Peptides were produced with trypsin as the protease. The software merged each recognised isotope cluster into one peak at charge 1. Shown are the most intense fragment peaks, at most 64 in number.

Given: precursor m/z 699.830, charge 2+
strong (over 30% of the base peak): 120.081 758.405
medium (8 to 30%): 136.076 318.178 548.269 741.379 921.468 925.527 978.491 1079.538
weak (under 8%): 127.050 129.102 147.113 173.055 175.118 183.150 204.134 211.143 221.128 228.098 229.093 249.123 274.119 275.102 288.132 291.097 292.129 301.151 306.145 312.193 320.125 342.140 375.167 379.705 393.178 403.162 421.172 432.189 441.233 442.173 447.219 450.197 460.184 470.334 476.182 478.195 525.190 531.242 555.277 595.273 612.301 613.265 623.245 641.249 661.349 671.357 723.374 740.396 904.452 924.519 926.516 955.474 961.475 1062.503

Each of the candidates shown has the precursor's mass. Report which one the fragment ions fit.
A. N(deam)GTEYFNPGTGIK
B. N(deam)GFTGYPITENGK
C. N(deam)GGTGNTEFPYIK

The peptide is N(deam)GFTGYPITENGK (B). b and y ions matched to peaks: 2 for A, 16 for B and 2 for C.

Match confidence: 0.99
Peak assignments:
imm F 120.08
y1-H2O 129.10
imm Y 136.08
y1 147.11
b2 173.06
internal PI-CO 183.15
y2 204.13
internal PI 211.14
internal FT-CO 221.13
internal FT 249.12
internal GFT-H2O 288.13
a3 292.13
y3-NH3 301.15
internal GFT 306.15
internal PIT 312.19
y3 318.18
b3 320.13
y7^2+ 379.71
a4 393.18
b4-H2O 403.16
b4 421.17
internal PITE 441.23
y4 447.22
a5 450.20
b5-H2O 460.18
b5 478.20
y5-NH3 531.24
y5 548.27
internal PITEN 555.28
internal PITENG 612.30
a6 613.27
b6-H2O 623.25
b6 641.25
y6 661.35
y7-H2O 740.40
y7-NH3 741.38
y7 758.41
y8-NH3 904.45
y8 921.47
y9-NH3 961.48
y9 978.49
y10-NH3 1062.50
y10 1079.54